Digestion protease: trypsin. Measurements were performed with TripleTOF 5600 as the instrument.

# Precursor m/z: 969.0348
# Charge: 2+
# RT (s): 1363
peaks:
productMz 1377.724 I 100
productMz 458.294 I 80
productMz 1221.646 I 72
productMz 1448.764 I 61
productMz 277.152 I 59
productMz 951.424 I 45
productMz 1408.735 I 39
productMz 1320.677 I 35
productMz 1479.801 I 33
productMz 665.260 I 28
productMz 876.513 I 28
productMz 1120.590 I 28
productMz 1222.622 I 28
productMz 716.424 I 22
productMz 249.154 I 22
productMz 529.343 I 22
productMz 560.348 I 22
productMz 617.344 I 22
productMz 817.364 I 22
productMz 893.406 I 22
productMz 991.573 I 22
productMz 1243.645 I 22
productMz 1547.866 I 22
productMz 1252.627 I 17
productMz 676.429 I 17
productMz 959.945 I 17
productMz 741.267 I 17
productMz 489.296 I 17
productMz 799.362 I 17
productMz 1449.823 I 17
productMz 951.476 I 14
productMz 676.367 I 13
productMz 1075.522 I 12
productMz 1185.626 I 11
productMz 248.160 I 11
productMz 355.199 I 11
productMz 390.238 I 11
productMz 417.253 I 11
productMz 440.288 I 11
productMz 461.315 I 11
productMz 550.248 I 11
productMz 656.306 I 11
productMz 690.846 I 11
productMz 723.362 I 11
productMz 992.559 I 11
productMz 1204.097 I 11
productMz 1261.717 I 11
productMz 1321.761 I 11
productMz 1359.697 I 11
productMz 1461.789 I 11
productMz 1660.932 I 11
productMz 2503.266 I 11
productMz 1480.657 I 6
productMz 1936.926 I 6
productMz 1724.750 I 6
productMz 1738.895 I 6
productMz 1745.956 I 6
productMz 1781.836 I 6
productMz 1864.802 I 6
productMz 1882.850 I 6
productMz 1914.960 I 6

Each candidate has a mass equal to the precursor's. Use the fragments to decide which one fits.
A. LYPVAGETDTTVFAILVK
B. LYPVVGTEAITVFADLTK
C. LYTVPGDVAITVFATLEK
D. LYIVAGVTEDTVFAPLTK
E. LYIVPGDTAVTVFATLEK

The answer is D. b and y ions matched to peaks: 2 for A, 4 for B, 2 for C, 15 for D and 5 for E.

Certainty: confident
Marked peaks: {"1377.724": "y13", "458.294": "y4", "1221.646": "y11", "1448.764": "y14", "277.152": "b2", "1408.735": "b13", "1479.801": "b14", "876.513": "y8", "1120.590": "y10", "716.424": "b7", "529.343": "y5", "560.348": "b5", "1243.645": "b12-H2O", "248.160": "y2", "390.238": "b3", "440.288": "y4-H2O", "1359.697": "y13-H2O", "1461.789": "b14-H2O", "1660.932": "y16"}